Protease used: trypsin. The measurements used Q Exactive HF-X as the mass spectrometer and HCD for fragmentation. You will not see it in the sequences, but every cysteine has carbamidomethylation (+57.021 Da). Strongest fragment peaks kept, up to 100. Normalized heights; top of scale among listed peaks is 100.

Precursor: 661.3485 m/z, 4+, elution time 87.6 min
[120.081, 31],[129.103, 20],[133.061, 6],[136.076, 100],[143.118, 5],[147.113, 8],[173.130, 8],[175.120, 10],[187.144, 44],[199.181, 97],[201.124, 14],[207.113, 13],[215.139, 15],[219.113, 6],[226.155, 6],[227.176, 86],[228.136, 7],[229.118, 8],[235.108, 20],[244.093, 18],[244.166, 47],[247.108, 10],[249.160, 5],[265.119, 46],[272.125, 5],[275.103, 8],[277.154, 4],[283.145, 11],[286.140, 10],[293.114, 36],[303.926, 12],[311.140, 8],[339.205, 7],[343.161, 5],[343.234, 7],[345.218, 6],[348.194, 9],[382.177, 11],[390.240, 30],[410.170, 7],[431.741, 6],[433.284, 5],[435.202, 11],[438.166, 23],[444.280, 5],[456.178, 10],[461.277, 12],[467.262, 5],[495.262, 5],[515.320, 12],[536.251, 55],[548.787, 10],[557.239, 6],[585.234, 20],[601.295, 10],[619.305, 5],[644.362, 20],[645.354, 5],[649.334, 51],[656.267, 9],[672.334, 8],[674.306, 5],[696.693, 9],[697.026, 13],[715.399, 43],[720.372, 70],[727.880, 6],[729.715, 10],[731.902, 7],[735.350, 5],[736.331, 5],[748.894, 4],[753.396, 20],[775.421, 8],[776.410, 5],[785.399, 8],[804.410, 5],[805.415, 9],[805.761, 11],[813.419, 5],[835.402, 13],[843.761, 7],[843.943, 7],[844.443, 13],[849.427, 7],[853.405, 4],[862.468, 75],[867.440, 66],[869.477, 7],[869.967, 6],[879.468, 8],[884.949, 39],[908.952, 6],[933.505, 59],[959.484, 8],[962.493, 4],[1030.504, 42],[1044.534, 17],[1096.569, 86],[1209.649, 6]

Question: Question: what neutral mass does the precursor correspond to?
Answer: 2641.365 Da. Working: subtract the proton mass 1.00728 from the m/z, then multiply by 4.

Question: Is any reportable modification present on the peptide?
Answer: No, none.

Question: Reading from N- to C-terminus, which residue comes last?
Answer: R = arginine.

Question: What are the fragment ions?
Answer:
y1 +R: 175.120
y7: 933.505
y11++: 731.902
y12++ +S: 775.421
y13++ +H: 843.943
y14++ +A: 879.468
y15++ +C: 959.484
y17++ +GL: 1044.534
y17+++: 696.693
y18+++ +V: 729.715
y19+++ +A: 753.396
y22+++ +DGV: 843.761
b2 +ID: 229.118
b3 +G: 286.140
b9-H2O: 867.440
a2: 201.124
int. GVA: 228.136
int. DGV: 272.125
int. DGVA: 343.161
immonium F: 120.081
immonium Y: 136.076
y17+++ M+1: 697.026
y13++ M+1: 844.443

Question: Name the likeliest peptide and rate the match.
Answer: IDGVAVGLCAHSPYLRPFTLHYR (confidence 99%)
Probably mixed in: LLYAFAEATVPK (2+, m/z 661.87): y1 147.113, b2 227.176, y2 244.166, y3 343.234, b3 390.240, y4 444.280, b4 461.277, y5 515.320, y6 644.362, y7 715.399, y8 862.468, y10 1096.569, y11 1209.649